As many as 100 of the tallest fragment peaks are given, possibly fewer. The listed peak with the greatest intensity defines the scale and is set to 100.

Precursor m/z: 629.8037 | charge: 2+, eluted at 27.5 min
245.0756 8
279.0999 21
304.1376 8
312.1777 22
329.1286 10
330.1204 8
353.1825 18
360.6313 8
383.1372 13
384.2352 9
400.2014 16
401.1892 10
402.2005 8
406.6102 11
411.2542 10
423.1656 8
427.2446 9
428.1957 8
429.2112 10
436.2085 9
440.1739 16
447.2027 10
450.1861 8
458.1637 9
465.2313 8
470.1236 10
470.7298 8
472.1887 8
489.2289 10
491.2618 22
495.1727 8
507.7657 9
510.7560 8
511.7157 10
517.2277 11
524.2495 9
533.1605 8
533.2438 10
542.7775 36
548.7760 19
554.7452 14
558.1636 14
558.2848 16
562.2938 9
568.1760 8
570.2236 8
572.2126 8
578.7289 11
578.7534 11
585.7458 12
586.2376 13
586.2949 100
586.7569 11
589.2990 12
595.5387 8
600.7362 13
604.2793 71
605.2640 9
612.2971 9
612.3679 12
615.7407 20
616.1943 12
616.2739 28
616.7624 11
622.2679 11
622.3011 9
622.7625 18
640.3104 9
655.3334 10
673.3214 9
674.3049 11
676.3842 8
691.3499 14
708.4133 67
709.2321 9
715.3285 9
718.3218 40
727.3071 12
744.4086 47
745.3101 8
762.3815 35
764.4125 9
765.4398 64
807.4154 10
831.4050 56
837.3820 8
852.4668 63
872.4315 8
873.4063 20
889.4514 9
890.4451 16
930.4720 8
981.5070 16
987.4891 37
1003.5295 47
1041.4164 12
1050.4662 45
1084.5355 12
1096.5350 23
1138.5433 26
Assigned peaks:
m/z 604.2793: y5
m/z 718.3218: y6
m/z 831.4050: y7
m/z 930.4720: y8
m/z 987.4891: y9
m/z 1084.5355: y10
m/z 542.7775: y10++
m/z 329.1286: b3
m/z 428.1957: b4
m/z 655.3334: b6
m/z 304.1376: y2-NH3
m/z 400.2014: a4
ID: C(pam)PGVINPGEC(pam)K, probability 99%
Elemental formula: C52H87N15O17S2
Backbone bonds with an ion: 6 of 10
Source protein: Succinate--CoA ligase [ADP/GDP-forming] subunit alpha, mitochondrial (SUCLG1, P53597)
Neutral mass: 1257.593 Da
Peptide ends: one end was not made by the enzyme

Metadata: organism=Homo sapiens. Sample details: material: cerebral cortex; clinical group: chronic traumatic encephalopathy; extract: sarkosyl-insoluble fraction. Protease for the digest: trypsin. Mass spectrometer used: timsTOF Pro.